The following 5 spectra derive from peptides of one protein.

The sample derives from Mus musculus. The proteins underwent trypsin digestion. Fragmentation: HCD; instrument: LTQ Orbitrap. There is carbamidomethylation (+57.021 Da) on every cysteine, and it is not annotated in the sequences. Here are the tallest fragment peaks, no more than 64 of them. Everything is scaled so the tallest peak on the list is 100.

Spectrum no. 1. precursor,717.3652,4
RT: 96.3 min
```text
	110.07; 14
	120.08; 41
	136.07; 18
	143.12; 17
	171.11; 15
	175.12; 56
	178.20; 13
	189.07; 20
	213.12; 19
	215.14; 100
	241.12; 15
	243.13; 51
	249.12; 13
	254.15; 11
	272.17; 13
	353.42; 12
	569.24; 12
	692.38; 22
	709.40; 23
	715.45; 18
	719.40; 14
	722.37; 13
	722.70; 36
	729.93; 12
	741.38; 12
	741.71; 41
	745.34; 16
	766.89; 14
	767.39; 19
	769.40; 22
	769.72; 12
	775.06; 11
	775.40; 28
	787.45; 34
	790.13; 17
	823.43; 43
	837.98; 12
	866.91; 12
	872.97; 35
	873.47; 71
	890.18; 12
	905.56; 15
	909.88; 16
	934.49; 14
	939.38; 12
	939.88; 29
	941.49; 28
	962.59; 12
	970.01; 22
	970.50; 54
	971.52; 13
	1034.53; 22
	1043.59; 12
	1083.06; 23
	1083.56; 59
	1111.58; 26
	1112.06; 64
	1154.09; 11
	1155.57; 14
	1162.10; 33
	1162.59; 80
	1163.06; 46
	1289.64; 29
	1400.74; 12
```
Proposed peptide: LEMGITGPEGHVLSRPEELEAEAVFR
Estimated confidence: almost certain
Other candidates: none in contention
Explained peaks: 215.14 [a2], 1162.59 [y21(2+) M+1], 873.47 [y15(2+) M+1], 175.12 [y1], 243.13 [b2], 823.43 [y14(2+)], 120.08 [imm F], 872.97 [y15(2+)], 1162.10 [y21(2+)], 1289.64 [y11], 941.49 [y16(2+)], 775.40 [y21(3+) M+1], 1111.58 [y20(2+)], 1083.06 [y19(2+)], 970.01 [y17(2+)], 1034.53 [y18(2+)], 692.38 [y6], 767.39 [y13(2+) M+1], 110.07 [imm H], 766.89 [y13(2+)], 934.49 [y8], 722.37 [y19(3+)], 741.38 [y20(3+)], 775.06 [y21(3+)]

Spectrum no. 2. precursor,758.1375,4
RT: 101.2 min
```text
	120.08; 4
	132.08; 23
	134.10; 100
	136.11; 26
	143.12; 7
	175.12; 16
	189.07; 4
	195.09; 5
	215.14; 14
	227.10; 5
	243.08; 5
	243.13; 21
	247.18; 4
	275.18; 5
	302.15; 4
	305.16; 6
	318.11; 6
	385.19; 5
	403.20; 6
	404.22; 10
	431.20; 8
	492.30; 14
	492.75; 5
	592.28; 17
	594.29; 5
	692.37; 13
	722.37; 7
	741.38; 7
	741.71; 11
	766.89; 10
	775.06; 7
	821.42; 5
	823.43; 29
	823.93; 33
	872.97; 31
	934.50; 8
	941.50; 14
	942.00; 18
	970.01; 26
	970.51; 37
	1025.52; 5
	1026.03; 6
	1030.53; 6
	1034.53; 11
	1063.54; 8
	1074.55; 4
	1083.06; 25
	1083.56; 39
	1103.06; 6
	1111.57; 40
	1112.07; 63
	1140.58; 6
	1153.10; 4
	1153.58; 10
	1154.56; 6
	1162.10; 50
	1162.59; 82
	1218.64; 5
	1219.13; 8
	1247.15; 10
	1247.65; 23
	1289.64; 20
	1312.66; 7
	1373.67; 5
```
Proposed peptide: (me2+4)-MLEMGITGPEGHVLSRPEELEAEAVFR
Estimated confidence: highly likely
Other candidates: none in contention
Explained peaks: 1112.07 [y20(2+) M+1], 1162.10 [y21(2+)], 1111.57 [y20(2+)], 1083.56 [y19(2+) M+1], 970.51 [y17(2+) M+1], 823.93 [y14(2+) M+1], 872.97 [y15(2+)], 823.43 [y14(2+)], 970.01 [y17(2+)], 136.11 [a1], 1083.06 [y19(2+)], 1247.65 [y23(2+) M+1], 243.13 [internal-LE], 1289.64 [y11], 942.00 [y16(2+) M+1], 175.12 [y1], 941.50 [y16(2+)], 492.30 [y4], 215.14 [internal-IT], 692.37 [y6], 741.71 [y20(3+) M+1], 1034.53 [y18(2+)], 1247.15 [y23(2+)], 766.89 [y13(2+)], 1153.58 [y21-NH3(2+)], 934.50 [y8], 431.20 [internal-LEMG], 1063.54 [y9], 741.38 [y20(3+)], 775.06 [y21(3+)], 722.37 [y19(3+)], 1312.66 [y24(2+)], 1103.06 [y20-NH3(2+)], 1026.03 [y18-NH3(2+)], 403.20 [internal-MGIT], 305.16 [y2-NH3], 318.11 [internal-EMG], 195.09 [internal-GH], 227.10 [internal-PE], 594.29 [b5], 821.42 [y7], 1025.52 [y18-H2O(2+)], 1218.64 [y22(2+)], 1074.55 [y19-NH3(2+)], 302.15 [internal-MGI], 1153.10 [y21-H2O(2+)], 120.08 [imm F], 189.07 [internal-MG]

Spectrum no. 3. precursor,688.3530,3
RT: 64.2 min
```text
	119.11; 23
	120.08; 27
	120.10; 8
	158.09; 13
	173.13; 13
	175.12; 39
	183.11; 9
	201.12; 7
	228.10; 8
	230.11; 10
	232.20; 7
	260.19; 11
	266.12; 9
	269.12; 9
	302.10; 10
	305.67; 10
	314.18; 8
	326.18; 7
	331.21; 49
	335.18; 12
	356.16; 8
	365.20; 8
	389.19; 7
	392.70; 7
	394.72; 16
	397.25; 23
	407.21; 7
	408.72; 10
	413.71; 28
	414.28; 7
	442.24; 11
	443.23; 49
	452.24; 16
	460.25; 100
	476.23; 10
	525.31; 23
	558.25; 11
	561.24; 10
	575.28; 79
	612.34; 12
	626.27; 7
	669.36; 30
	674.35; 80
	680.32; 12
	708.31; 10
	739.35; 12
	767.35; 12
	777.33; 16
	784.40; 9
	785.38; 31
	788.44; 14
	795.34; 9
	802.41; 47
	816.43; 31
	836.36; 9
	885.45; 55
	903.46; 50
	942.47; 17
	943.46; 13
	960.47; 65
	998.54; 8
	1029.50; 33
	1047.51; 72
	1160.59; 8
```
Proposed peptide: (me2+4)-NLHQSGFSLSGTQVDEGVR
Estimated confidence: highly likely
Other candidates: none in contention
Explained peaks: 460.25 [y4], 674.35 [y6], 575.28 [y5], 1047.51 [y10], 960.47 [y9], 885.45 [b8-H2O], 903.46 [b8], 331.21 [y3], 443.23 [y4-NH3], 802.41 [y7], 175.12 [y1], 1029.50 [y10-H2O], 785.38 [y7-NH3], 816.43 [b7], 669.36 [b6], 120.08 [imm F], 397.25 [b3], 119.11 [a1], 525.31 [b4], 942.47 [y9-H2O], 452.24 [b8(2+)], 788.44 [a7], 173.13 [internal-SL-CO], 158.09 [y1-NH3], 612.34 [b5], 335.18 [b6(2+)], 260.19 [b2], 558.25 [y5-NH3], 442.24 [y4-H2O], 230.11 [internal-TQ], 302.10 [internal-DEG], 408.72 [b7(2+)], 266.12 [internal-HQ], 784.40 [y7-H2O], 183.11 [internal-SL-H2O], 998.54 [b9-H2O], 1160.59 [b11], 314.18 [y3-NH3], 392.70 [y7-H2O(2+)], 326.18 [b6-H2O(2+)], 201.12 [internal-SL], 232.20 [a2]

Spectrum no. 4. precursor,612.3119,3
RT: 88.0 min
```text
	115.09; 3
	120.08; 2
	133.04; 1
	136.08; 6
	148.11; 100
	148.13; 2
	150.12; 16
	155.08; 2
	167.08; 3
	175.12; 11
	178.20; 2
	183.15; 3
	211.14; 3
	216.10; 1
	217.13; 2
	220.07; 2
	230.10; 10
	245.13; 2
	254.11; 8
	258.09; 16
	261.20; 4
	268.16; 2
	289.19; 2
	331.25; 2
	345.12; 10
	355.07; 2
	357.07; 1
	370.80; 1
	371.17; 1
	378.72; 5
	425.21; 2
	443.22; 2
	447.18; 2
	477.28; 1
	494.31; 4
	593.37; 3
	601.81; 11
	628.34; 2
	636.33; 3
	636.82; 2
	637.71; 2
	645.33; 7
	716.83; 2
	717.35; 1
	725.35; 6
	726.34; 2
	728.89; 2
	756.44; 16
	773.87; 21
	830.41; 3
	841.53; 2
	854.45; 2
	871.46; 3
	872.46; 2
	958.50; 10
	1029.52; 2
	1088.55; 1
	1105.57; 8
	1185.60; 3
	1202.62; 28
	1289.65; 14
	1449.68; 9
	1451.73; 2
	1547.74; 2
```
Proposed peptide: (me2)-FIPCSPFSDYVYK(me2)R
Estimated confidence: highly likely
Other candidates: none in contention
Explained peaks: 148.11 [a1], 1202.62 [y9], 773.87 [y12(2+)], 756.44 [y5], 258.09 [internal-PC], 1289.65 [y10], 601.81 [y9(2+)], 175.12 [y1], 345.12 [internal-PCS], 230.10 [internal-PC-CO], 958.50 [y7], 1449.68 [y11], 1105.57 [y8], 645.33 [y10(2+)], 725.35 [y11(2+)], 136.08 [imm Y], 378.72 [y5(2+)], 494.31 [y3], 261.20 [a2], 830.41 [y13(2+)], 871.46 [y6], 183.15 [internal-IP-CO], 211.14 [internal-IP], 1185.60 [y9-NH3], 593.37 [y4], 636.33 [y10-H2O(2+)], 289.19 [b2], 331.25 [y2], 636.82 [y10-NH3(2+)], 217.13 [internal-PF-CO], 245.13 [internal-PF], 716.83 [y11-NH3(2+)], 120.08 [imm F], 854.45 [y6-NH3], 1088.55 [y8-NH3], 371.17 [internal-IPC], 133.04 [imm C(cam)]

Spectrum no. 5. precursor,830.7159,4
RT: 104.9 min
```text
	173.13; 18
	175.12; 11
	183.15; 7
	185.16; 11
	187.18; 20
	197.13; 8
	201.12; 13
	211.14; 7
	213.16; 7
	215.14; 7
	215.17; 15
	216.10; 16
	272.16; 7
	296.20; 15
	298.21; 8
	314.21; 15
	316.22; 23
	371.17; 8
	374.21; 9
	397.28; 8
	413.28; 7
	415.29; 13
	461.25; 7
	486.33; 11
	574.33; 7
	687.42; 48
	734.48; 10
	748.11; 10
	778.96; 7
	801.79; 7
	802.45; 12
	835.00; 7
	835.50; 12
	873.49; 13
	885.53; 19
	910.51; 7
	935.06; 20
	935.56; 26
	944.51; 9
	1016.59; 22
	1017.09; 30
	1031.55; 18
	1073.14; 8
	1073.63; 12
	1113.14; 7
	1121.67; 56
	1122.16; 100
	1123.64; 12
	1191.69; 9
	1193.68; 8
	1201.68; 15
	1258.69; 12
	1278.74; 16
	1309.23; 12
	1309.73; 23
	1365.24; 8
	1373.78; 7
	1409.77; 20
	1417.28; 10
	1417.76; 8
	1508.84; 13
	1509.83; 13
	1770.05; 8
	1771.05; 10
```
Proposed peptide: (me2+4)-AITVASQTNCPLYVTK(me2+4)VMSK(me2+4)SAADLISQAR
Estimated confidence: highly likely
Other candidates: none in contention
Explained peaks: 1122.16 [y20(2+) M+1], 1121.67 [y20(2+)], 687.42 [y6], 1017.09 [y18(2+) M+1], 935.56 [y17(2+) M+1], 1309.73 [y23(2+) M+1], 1016.59 [y18(2+)], 935.06 [y17(2+)], 1409.77 [y13], 885.53 [y16(2+)], 1031.55 [y10], 173.13 [internal-TV-CO], 216.10 [internal-SQ], 1278.74 [y12], 296.20 [internal-ITV-H2O], 314.21 [internal-ITV], 1201.68 [y21(2+)], 1509.83 [y14 M+1], 1508.84 [y14], 201.12 [internal-TV], 873.49 [y8], 835.50 [y15(2+) M+1], 1309.23 [y23(2+)], 1258.69 [y22(2+)], 1073.63 [y19(2+) M+1], 802.45 [y7], 175.12 [y1], 734.48 [internal-PLYVTK(me2+4)], 748.11 [y20(3+)], 1771.05 [y16 M+1], 944.51 [y9], 374.21 [y3], 1191.69 [y11], 1365.24 [b25-NH3(2+)], 1770.05 [y16], 1073.14 [y19(2+)], 197.13 [internal-IT-H2O], 1113.14 [y20-NH3(2+)], 461.25 [y4], 1373.78 [b25(2+)], 215.14 [internal-IT], 835.00 [y15(2+)], 272.16 [internal-TVA], 211.14 [internal-PL], 574.33 [y5], 183.15 [internal-PL-CO]

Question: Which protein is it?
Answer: Dihydropyrimidinase-related protein 3 (Dpysl3, Q62188).

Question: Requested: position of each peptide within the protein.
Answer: MLEMGITGPEGHVLSRPEELEAEAVFR (212-238), LEMGITGPEGHVLSRPEELEAEAVFR (213-238), AITVASQTNCPLYVTKVMSKSAADLISQAR (239-268), FIPCSPFSDYVYKR (468-481), NLHQSGFSLSGTQVDEGVR (532-550).

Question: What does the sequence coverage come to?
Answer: Coverage by residue: 90 of 570 (16%).